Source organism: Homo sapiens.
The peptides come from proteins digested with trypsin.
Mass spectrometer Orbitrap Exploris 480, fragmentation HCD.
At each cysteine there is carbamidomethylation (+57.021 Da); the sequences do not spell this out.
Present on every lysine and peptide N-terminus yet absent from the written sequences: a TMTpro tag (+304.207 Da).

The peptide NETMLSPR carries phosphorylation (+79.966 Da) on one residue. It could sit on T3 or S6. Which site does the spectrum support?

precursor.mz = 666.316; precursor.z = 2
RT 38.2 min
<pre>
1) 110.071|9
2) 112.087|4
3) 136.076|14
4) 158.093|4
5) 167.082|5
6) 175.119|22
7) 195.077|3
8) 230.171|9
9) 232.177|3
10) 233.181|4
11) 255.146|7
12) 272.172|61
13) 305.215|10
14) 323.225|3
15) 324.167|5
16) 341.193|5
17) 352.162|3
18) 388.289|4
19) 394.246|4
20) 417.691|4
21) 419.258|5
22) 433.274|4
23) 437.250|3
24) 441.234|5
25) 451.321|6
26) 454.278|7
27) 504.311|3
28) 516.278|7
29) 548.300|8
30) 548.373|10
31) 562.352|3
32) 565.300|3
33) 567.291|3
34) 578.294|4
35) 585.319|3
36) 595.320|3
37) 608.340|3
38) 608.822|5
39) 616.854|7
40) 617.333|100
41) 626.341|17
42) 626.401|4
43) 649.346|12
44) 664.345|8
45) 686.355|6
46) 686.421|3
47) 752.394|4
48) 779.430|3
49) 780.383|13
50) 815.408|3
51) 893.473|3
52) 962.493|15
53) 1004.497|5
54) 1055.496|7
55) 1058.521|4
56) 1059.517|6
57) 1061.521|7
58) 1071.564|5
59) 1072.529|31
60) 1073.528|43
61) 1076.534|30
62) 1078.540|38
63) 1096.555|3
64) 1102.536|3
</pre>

The site turns out to be S6: NETMLS[Phospho]PR. With the modification on S6 there is a fit to b3 at 649.346, b4 at 780.383 and b5 at 893.473; with it on T3 there is not.

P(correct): 0.90
Matched peaks: precursor-H3PO4²⁺ at 617.333, y2 at 272.172, y1 at 175.119, b6-H3PO4 at 962.493, b4 at 780.383, b3 at 649.346, tag ion at 305.215, b2 at 548.300, y4-H3PO4 at 454.278, y2-NH3 at 255.146, y3-H3PO4 at 341.193, b1 at 419.258, y1-NH3 at 158.093, R-NH3 immonium at 112.087, a4 at 752.394, y5-H3PO4 at 585.319, y7-H3PO4 at 815.408, b5 at 893.473